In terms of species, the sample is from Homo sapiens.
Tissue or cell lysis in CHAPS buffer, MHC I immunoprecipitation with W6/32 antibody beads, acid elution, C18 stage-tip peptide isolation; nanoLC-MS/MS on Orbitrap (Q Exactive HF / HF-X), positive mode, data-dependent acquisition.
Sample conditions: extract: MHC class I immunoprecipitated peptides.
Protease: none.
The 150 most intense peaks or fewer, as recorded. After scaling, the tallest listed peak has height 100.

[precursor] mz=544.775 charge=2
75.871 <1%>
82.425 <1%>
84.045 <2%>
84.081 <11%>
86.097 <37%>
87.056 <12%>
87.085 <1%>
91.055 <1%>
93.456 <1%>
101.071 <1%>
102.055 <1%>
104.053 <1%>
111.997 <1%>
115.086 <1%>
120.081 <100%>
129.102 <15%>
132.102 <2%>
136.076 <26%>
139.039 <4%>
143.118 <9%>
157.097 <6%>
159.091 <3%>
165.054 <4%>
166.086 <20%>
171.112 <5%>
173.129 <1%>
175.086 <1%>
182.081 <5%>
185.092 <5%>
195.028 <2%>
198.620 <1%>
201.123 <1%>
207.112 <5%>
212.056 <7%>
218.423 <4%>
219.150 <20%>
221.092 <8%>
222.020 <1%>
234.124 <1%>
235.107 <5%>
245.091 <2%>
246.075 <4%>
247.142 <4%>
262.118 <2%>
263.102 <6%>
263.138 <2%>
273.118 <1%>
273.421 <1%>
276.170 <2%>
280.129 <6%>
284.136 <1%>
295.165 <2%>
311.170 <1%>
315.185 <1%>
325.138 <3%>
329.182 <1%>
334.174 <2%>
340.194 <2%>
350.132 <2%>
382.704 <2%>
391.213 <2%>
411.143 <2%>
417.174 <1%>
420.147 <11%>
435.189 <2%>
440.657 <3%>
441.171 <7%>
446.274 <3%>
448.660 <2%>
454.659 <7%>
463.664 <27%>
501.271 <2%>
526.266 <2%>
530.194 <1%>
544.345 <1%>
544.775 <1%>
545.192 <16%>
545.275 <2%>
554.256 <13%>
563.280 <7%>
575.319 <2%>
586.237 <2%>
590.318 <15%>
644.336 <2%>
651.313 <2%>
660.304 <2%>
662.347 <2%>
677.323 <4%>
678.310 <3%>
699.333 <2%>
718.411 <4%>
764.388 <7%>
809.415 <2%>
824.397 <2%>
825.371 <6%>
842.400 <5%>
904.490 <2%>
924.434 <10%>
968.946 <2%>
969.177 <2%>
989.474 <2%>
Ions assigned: 120.081 (imm. F), 166.086 (y1), 219.150 (a2), 87.056 (imm. N), 84.081 (imm. K-NH3), 263.102 (y2-NH3), 280.129 (y2), 825.371 (y7-NH3), 842.400 (y7), 247.142 (b2), 446.274 (b4), 809.415 (b7), 262.118 (y2-H2O), 575.319 (b5), 824.397 (y7-H2O), 662.347 (b6), 989.474 (y8), 435.189 (internal-AESF), 644.336 (b6-H2O), 84.045 (imm. E-H2O), 311.170 (internal-KAE-H2O), 544.775 (parent 2+), 102.055 (imm. E), 329.182 (internal-KAE)
Match: VFKAESFNF (firm, 99%)
Protein: tRNA pseudouridine synthase Pus10 (PUS10, Q3MIT2) | Location: 329-337 | Species: Homo sapiens | Order not shown by the fragments: K3-A4